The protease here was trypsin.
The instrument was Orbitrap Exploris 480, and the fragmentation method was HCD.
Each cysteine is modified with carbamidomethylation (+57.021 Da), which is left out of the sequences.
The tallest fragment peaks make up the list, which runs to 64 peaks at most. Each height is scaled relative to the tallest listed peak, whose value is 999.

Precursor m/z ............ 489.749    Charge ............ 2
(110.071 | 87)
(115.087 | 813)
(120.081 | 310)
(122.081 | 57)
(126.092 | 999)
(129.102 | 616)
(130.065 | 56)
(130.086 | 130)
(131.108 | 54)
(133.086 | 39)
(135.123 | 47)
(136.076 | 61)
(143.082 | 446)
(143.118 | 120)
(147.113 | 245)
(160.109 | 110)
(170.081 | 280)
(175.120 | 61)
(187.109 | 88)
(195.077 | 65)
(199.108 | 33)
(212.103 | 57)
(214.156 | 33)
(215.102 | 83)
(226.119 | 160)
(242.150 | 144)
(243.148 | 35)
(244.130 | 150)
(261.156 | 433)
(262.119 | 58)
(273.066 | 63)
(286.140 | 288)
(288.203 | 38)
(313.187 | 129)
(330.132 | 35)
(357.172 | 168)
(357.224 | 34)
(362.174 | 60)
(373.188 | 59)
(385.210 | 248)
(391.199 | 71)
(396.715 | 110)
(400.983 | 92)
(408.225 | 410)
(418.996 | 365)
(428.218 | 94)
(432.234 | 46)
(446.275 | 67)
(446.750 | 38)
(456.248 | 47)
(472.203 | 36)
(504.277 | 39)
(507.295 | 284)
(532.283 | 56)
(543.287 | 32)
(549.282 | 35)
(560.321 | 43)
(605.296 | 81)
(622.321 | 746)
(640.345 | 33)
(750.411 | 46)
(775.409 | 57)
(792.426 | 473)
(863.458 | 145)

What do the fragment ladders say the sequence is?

Precursor m/z 489.749 at 2+ works out to 977.483 Da neutral mass.

The y series goes from the C-terminus, and its starting value is water plus a proton (19.018):
y1 147.113: +128.095 = K
y2 261.156: +114.043 = N
y3 408.225: +147.069 = F
y4 507.295: +99.070 = V
y5 622.321: +115.026 = D
Mass difference, last y ion to MH+: 356.17 = a gap (residues unknown)

b ladder, starting at 1.007 for a proton, read from the N-terminus:
b2 143.082: +142.075 = maybe A + A
b ion 472.203: +329.121 = a gap (residues unknown)

Given the precursor mass, the b ion at 143.082 and the y ion at 622.321 break bonds that are 214.10 apart: a gap consistent with D + V

Sequence with mass gaps: <142.075><214.10>DVFNK.

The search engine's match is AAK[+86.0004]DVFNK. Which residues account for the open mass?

The gap of 142.075 is AA, calculated 142.074.
The gap of 214.10 is K[+86.0004], calculated 214.095.
Calculated mass 977.482 Da; observed 977.483 Da.

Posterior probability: 99%
Fragment matches:
m/z 147.11: y1
m/z 261.16: y2
m/z 408.23: y3
m/z 507.30: y4
m/z 622.32: y5
m/z 143.08: b2
m/z 472.20: b4
m/z 286.14: b5 2+
m/z 129.10: y1-H2O
m/z 130.09: y1-NH3
m/z 244.13: y2-NH3
m/z 391.20: y3-NH3
m/z 605.30: y5-NH3
m/z 115.09: a2
m/z 187.11: internal DV-CO
m/z 215.10: internal DV
m/z 262.12: internal FN
m/z 330.13: internal K[+86.0004]D
m/z 362.17: internal DVF
m/z 120.08: imm. F